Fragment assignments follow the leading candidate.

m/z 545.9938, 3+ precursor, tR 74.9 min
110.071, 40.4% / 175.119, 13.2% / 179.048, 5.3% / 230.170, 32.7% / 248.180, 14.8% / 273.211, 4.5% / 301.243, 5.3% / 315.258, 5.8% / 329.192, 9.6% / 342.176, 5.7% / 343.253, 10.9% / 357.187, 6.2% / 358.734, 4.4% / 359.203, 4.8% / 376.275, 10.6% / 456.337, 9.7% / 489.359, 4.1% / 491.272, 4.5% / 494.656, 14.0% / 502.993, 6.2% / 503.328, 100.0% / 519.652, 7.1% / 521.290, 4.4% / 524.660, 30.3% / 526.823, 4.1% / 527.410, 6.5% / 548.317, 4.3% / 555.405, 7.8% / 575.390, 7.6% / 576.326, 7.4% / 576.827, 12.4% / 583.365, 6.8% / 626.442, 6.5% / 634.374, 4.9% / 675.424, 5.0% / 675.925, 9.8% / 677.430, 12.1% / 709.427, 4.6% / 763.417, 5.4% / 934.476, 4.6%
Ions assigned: y1 175.119, y3 359.203, y4++ 358.734, b1 343.253, b2 456.337, b3 555.405, b4 626.442, y3-NH3 342.176, a1 315.258, a3 527.410, precursor-CH4SO+++ 524.660, whole tag 230.170
Possible peptides:
#1 [TMT6plex]-LIVAM[Oxidation]M[Oxidation]K[TMT6plex]PSR	99%
Mods: a TMT 6/10/11-plex tag on the N-terminus, oxidation on M5, oxidation on M6 and a TMT 6/10/11-plex tag on K7
Chemical formula: C66[13C]8H132N16[15N]2O18S2
Theoretical neutral mass: 1634.9618 Da
Mass error: -1.3 ppm
Cleavages seen: 7 of 9
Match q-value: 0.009
Protein match: Annexin A5 (Anxa5, P48036)
Location: 78-87
Protein's organism: Mus musculus
Neutral mass: 1634.960 Da

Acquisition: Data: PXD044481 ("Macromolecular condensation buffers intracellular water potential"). Sample organism: Mus musculus. Sample conditions: material: primary lung fibroblasts; tmt channels: control, hypoosmotic, hyperosmotic, low temperature, high temperature (duplicates) mixed in one run. Digestion of the proteins employed trypsin. Precursors were fragmented using HCD; instrument: Q Exactive.